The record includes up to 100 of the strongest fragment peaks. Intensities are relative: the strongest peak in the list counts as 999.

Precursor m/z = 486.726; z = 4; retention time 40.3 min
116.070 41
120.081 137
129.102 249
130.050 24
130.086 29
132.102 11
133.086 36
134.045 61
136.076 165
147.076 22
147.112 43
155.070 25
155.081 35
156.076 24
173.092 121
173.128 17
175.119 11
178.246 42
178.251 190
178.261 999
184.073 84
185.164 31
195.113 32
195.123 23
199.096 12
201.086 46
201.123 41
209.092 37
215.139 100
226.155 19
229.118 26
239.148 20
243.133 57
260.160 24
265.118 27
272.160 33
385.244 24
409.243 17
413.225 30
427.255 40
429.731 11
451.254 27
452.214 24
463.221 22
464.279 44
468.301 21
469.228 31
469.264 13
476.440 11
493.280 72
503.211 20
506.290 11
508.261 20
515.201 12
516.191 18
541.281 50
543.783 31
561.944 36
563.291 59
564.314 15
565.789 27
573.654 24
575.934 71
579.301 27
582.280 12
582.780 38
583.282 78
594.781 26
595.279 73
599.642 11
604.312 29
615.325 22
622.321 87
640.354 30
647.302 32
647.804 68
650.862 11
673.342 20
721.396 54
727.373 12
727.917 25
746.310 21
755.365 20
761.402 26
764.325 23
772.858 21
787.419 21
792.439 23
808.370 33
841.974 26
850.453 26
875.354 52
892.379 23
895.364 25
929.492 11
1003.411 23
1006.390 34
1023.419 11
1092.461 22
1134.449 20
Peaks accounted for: 129.102 -> y1-H2O | 136.076 -> Imm-Y | 173.092 -> a2 | 622.321 -> y5 | 493.280 -> y4 | 721.396 -> y6 | 201.086 -> b2 | 147.112 -> y1 | 808.370 -> y13^2+ | 195.113 -> y3-NH3^2+ | 130.086 -> y1-NH3 | 604.312 -> y5-H2O | 1092.461 -> b9 | 772.858 -> y12^2+
Sequences that fit:
* AEQAERYDEMVESMKK 99%
Theoretical neutral mass: 1942.8765 Da; Intensity explained: 21%; Backbone bonds with an ion: 8 of 15; From protein: 14-3-3 protein epsilon (YWHAE, P62258); Protein positions: 14-29; Protein's organism: Homo sapiens

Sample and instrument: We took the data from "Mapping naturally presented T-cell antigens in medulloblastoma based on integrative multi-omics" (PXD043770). The sample derives from Homo sapiens. Recorded for this sample: material: brain tumor tissue; clinical group: medulloblastoma; extract: HLA class II immunoprecipitation (Tü39 and L243). The peptides under study were measured in the absence of a protease digestion step. Mass spectrometer: Orbitrap Fusion Lumos. Fragmentation method: HCD.